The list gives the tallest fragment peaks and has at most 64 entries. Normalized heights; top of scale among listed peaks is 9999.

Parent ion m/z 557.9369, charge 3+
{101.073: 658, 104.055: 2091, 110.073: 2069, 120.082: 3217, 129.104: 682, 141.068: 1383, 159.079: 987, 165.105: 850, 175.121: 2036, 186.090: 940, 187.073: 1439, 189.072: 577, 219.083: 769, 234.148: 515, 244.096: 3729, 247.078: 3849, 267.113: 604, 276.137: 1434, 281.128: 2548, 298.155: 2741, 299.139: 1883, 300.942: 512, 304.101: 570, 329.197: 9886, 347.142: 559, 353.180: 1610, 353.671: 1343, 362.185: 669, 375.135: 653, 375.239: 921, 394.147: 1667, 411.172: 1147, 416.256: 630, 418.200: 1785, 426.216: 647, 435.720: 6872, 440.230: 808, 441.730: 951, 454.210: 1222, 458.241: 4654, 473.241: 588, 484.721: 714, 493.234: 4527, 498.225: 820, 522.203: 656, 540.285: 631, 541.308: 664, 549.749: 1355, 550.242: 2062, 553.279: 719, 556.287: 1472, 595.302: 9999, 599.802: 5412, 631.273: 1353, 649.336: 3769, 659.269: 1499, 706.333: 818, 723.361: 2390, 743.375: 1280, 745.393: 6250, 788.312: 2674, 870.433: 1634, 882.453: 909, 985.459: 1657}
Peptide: ADGMVSGATHPTGDTVR, probability 99%
Modifications: none
Calculated mass: 1670.7682 Da
Cleavages seen: 9 of 16
Precursor neutral mass: 1670.789 Da
Residues whose order the peaks leave open: A1-D2, G7-T9, P11-D14, T15-V16
Ions assigned: 104.055 is immonium M, 110.073 is immonium H, 159.079 is a2, 175.121 is y1, 187.073 is b2, 244.096 is b3, 304.101 is DGM internal, 347.142 is a4, 375.135 is b4, 375.239 is y3, 441.730 is y8²⁺, 473.241 is y4-NH3, 556.287 is y11²⁺, 599.802 is y12²⁺, 649.336 is y13²⁺, 743.375 is y15²⁺, 745.393 is y7, 882.453 is y8

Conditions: Experimental condition: material: bacterial cells; medium: meat simulation medium; time: exponential growth phase. Enzyme: trypsin. Fragment spectra were generated by HCD and measured on Q Exactive HF-X.